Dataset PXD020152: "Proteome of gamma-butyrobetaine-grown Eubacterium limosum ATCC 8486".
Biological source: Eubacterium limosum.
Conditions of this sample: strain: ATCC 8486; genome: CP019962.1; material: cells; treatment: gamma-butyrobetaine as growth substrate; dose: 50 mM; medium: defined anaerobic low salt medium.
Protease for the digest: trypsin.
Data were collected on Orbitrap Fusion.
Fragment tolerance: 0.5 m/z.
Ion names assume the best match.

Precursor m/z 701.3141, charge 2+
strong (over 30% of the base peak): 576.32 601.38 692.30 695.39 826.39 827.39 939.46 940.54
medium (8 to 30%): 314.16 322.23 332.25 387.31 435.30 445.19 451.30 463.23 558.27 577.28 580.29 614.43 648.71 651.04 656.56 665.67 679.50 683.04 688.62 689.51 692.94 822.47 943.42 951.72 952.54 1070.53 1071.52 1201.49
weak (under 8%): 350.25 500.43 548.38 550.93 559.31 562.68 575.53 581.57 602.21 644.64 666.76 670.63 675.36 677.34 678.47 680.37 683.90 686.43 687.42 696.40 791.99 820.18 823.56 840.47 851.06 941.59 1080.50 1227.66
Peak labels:
314.16 b3-18
322.23 y2
332.25 b3
435.30 a4
445.19 b4-18
451.30 y3
463.23 b4
548.38 a5
558.27 b5-18
576.32 b5
577.28 b5 isotope
580.29 y4
601.38 y9^2+
677.34 y5-18
692.30 precursor-18^2+
695.39 y5
696.40 y5 isotope
822.47 b7
823.56 b7 isotope
826.39 y6
827.39 y6 isotope
939.46 y7
940.54 y7 isotope
1070.53 y8
1071.52 y8 isotope
1080.50 b9
1201.49 y9
1227.66 b10
Match: LSMMLMDEEFR
Reliability: 99%
Other contenders: n/a
Formula: C59H96N14O19S3; Calculated monoisotopic mass: 1400.6138 Da; Error: -0.1 ppm; Protein match: Fructose-specific PTS transporter subunit EIIC (B2M23_13045, A0AAC9W3Z9); Position in protein: 120-130; Species: Eubacterium limosum; Observed mass: 1400.614 Da; Order not shown by the fragments: L1-S2